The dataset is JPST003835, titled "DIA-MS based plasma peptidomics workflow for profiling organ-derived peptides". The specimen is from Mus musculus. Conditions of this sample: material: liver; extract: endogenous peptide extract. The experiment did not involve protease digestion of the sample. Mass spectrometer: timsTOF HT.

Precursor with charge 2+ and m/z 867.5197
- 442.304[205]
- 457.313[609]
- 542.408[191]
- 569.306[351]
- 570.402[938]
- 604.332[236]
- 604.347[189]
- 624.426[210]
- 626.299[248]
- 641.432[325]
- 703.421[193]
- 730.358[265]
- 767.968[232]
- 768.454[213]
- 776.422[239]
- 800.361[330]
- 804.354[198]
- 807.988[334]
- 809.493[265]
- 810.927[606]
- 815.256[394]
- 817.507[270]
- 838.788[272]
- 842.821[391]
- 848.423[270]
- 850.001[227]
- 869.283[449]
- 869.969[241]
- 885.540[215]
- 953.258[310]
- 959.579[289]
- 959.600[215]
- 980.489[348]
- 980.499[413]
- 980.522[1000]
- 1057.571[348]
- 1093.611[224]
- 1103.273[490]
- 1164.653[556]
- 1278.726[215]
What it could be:
1. TVKKIAIFGATGRTGLT, 0.99
Mods: none
Calculated mass: 1733.0200 Da
Share of listed intensity explained: 36%
Cleavages seen: 8 of 16
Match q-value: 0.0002
From protein: Flavin reductase (NADPH) (Blvrb, Q923D2)
Protein positions: 2-18
Measured neutral mass: 1733.025 Da
Fragment annotation: y_6 = 604.347, y_8 = 776.422, y_10 = 980.522, y_11 = 1093.611, y_12 = 1164.653, y_14++ = 703.421, b_4 = 457.313, b_5 = 570.402, b_6 = 641.432, b_16++ = 807.988, a_5 = 542.408